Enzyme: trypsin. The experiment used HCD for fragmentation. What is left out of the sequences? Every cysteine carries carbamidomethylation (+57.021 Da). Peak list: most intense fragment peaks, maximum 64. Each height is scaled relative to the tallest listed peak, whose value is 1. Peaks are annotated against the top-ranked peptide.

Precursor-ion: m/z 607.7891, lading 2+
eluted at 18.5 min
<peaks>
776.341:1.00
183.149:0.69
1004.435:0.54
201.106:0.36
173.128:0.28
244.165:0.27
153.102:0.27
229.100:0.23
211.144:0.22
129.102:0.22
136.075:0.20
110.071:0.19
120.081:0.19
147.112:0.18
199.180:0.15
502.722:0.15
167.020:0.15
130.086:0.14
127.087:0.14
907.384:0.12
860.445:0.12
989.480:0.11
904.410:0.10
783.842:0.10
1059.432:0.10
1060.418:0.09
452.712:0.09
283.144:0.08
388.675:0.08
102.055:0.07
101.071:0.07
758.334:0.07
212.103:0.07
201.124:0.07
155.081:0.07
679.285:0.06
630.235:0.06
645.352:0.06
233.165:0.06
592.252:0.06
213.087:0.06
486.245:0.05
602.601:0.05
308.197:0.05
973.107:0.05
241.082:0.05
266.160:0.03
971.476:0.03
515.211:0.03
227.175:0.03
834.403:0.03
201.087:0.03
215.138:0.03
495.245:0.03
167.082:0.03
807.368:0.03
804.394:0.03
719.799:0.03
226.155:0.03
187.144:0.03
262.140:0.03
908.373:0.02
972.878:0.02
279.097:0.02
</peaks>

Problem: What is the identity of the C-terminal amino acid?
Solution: It is lysine (K).

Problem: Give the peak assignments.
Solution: 147.112 [y1] | 262.140 [y2] | 592.252 [y5] | 679.285 [y6] | 776.341 [y7] | 388.675 [y7^2] | 907.384 [y8] | 1004.435 [y9] | 502.722 [y9^2] | 211.144 [b2] | 308.197 [b3] | 129.102 [y1-H2O] | 130.086 [y1-NH3] | 758.334 [y7-H2O] | 807.368 [b8-NH3] | 183.149 [a2] | 201.106 [int. PM-CO] | 229.100 [int. PM] | 515.211 [int. PSNSE] | 630.235 [int. PSNSED] | 102.055 [imm E]

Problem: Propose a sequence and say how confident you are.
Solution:
1) PLPMPSNSEDK, probability 99%

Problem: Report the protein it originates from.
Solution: CST complex subunit CTC1 (CTC1, Q2NKJ3), residues 333 to 343.

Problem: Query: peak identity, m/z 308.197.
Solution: The peak at m/z 308.197 is b3: the first 3 residues (PLP), charge 1+.

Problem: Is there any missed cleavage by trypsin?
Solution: No.

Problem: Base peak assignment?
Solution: The signal at m/z 776.341 corresponds to y7, namely the last 7 residues (PSNSEDK), charge 1+.